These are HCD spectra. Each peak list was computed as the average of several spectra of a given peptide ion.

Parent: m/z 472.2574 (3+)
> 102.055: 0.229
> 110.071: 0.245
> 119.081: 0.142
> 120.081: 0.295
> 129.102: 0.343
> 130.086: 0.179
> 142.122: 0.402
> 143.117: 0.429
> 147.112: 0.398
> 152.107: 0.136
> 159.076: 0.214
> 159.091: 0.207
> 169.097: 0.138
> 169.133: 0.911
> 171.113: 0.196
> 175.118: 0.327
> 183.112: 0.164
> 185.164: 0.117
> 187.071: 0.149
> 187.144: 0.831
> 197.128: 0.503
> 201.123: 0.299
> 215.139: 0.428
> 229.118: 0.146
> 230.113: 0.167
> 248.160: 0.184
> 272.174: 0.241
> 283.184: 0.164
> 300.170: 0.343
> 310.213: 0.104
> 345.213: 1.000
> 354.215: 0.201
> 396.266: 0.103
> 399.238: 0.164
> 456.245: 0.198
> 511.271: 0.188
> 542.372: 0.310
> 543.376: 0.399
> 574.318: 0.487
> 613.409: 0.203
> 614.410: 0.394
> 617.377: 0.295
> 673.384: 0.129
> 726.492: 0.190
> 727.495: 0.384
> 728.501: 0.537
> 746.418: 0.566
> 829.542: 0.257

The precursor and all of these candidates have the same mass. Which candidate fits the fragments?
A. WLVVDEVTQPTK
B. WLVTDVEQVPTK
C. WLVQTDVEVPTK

A, that is, WLVVDEVTQPTK. Matching b and y ions: 7 for A, 5 for B and 5 for C.

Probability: 0.99
Peak annotations: 147.11 is y1, 248.16 is y2, 345.21 is y3, 574.32 is y5, 673.38 is y6, 300.17 is b2, 399.24 is b3, 129.10 is y1-H2O, 130.09 is y1-NH3, 456.25 is y4-NH3, 272.17 is a2, 102.06 is immonium E, 159.09 is immonium W